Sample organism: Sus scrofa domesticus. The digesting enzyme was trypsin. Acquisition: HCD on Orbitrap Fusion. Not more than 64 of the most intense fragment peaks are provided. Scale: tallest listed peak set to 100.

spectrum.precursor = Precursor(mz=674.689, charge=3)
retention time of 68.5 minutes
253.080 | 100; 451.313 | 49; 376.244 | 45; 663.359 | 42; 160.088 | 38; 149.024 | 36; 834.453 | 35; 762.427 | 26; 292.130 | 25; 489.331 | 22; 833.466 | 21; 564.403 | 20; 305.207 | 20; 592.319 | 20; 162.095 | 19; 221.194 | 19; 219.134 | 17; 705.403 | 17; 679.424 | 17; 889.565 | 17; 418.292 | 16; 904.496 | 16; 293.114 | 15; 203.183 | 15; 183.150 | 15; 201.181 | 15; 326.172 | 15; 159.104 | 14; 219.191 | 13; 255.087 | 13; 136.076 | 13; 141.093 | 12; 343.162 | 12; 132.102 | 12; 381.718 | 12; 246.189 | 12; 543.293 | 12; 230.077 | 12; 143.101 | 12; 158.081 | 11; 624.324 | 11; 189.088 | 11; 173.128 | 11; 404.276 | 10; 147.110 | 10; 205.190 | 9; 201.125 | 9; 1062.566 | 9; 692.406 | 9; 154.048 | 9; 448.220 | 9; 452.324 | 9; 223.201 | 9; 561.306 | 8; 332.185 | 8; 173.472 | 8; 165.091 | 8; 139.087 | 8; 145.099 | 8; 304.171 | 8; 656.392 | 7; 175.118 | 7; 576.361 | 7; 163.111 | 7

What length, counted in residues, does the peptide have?
16 residues in total.

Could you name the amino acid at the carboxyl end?
It is leucine or isoleucine (L/I).

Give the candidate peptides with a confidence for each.
1. [+304.2054]-AISEELDNALNDITSL, probability 0.99

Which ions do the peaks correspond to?
- 132.102: y1
- 219.134: y2
- 376.244: b1
- 489.331: b2
- 576.361: b3
- 705.403: b4
- 834.453: b5
- 1062.566: b7
- 201.125: y2-H2O

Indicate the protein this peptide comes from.
Tropomyosin 2 (TPM2, A0A8D0ZN20), residues 344 to 359.

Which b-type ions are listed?
b1, b2, b3, b4, b5 and b7.